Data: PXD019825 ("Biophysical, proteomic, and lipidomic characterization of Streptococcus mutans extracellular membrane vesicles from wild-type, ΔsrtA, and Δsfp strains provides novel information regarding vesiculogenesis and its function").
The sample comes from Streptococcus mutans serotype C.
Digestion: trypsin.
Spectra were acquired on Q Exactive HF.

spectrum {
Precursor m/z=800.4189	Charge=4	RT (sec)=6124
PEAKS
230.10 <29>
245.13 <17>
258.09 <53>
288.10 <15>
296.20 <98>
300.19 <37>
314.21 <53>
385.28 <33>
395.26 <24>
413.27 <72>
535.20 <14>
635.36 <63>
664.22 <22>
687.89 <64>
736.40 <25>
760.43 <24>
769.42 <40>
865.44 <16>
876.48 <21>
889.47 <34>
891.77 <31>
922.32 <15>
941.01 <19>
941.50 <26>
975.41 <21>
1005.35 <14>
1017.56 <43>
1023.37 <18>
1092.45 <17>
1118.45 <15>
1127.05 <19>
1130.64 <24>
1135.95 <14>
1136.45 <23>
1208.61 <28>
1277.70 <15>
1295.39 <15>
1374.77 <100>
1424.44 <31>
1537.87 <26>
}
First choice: LSIVIPC[Carbamidomethyl]YNEEETIYPFLKETQKVER
Certainty: 0.99
Alternatives: nothing close
Modifications: carbamidomethylation on C7
Calculated monoisotopic mass: 3197.6319 Da
Intensity explained: 66%
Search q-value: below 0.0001
Stretches of unproven order: L1-I3, P6-C7, Y8-E11, T13-I14, P16-L18, T21-R26
Assignments: 230.10 is int. PC[Carbamidomethyl]-CO, 245.13 is int. PF, 258.09 is int. PC[Carbamidomethyl], 296.20 is b_3-H2O, 300.19 is int. SIV, 314.21 is b_3, 385.28 is a_4, 395.26 is b_4-H2O, 413.27 is b_4, 535.20 is int. PC[Carbamidomethyl]YN, 687.89 is y_11²⁺, 760.43 is y_6, 769.42 is y_12²⁺, 876.48 is y_14²⁺, 889.47 is y_7, 891.77 is y_21³⁺, 941.01 is y_15²⁺, 1017.56 is y_8, 1208.61 is y_19²⁺, 1374.77 is y_11